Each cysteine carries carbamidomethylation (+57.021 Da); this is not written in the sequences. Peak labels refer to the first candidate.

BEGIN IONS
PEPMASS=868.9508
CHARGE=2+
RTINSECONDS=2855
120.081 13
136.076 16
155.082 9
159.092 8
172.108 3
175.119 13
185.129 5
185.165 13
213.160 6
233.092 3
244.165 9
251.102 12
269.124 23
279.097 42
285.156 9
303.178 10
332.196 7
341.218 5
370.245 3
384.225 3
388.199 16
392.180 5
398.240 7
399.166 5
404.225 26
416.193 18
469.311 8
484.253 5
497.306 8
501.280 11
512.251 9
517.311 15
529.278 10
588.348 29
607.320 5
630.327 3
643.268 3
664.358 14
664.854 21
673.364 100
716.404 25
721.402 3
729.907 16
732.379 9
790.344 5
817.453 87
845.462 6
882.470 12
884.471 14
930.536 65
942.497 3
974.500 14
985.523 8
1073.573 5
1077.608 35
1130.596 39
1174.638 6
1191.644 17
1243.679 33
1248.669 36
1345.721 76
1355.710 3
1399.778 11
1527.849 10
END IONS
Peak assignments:
- 175.119: y1 +R
- 303.178: y2 +Q
- 404.225: y3 +T
- 517.311: y4 +L
- 588.348: y5 +A
- 716.404: y6 +Q
- 817.453: y7 +T
- 930.536: y8 +L
- 1077.608: y9 +F
- 1191.644: y10 +N
- 1248.669: y11 +G
- 1345.721: y12 +P
- 673.364: y12^2
- 729.907: y13^2 +L
- 279.097: b2 +YD
- 392.180: b3 +L
- 664.358: y12-H2O^2
- 664.854: y12-NH3^2
- 643.268: b6-NH3
- 790.344: b7-NH3
- 251.102: a2
- 155.082: int(PG)
- 185.129: int(AL)
- 269.124: int(PGN)
- 416.193: int(PGNF)
- 529.278: int(PGNFL)
- 630.327: int(PGNFLT)
- 120.081: imm F
- 136.076: imm Y
Putative peptide: YDLPGNFLTQALTQR
Posterior probability: 0.99
Runners-up: -
Mods: none | Molecular formula: C78H121N21O24 | Monoisotopic mass: 1735.8893 Da | Matched intensity: 70% | Protein's organism: Homo sapiens | Neutral mass: 1735.887 Da

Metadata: This one is from Homo sapiens. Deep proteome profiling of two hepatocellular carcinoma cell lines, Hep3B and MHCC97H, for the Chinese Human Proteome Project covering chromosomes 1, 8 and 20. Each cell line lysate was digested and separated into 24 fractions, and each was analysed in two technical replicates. Sample conditions: run type: fraction series; strain: Hep3B; material: cells; health: hepatocellular carcinoma; method: Q Exactive, data-dependent LC-MS/MS; fraction: fraction 18. The fragmentation method was HCD.